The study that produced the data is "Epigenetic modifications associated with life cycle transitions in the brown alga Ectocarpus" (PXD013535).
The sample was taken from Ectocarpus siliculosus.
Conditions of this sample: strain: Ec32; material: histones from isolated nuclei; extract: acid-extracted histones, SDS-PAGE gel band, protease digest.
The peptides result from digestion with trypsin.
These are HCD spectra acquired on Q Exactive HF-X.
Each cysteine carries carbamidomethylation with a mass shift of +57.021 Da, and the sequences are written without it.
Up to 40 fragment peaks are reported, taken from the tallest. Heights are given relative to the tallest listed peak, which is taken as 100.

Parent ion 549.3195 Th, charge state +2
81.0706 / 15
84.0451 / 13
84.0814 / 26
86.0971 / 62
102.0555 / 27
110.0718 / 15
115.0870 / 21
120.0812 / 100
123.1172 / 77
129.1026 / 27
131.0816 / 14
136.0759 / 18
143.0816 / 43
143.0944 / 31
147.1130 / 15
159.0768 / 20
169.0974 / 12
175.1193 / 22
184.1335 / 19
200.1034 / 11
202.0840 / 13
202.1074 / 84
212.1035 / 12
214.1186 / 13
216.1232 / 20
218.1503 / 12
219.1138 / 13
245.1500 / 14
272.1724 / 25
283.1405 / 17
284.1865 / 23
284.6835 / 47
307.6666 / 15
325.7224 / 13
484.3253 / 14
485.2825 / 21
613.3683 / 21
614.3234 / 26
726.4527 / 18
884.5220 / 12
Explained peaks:
* 175.12 = y1 +R
* 272.17 = y2 +P
* 484.33 = y4 +VI
* 613.37 = y5 +E
* 726.45 = y6 +L
* 884.52 = y8 +SA
* 143.08 = b2 +AA
* 214.12 = b3 +A
* 283.14 = b4-H2O
* 115.09 = a2
* 84.05 = imm. E-H2O
* 86.10 = imm. L/I
* 102.06 = imm. E
Possible sequences: {"AAASALEVIPR": "99%"}
Chemical formula: C48H84N14O15
Monoisotopic mass: 1096.6241 Da
Precursor mass error: +0.4 ppm
Bonds covered: 7 of 10
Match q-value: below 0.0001
Protein's organism: Ectocarpus siliculosus
Measured neutral mass: 1096.624 Da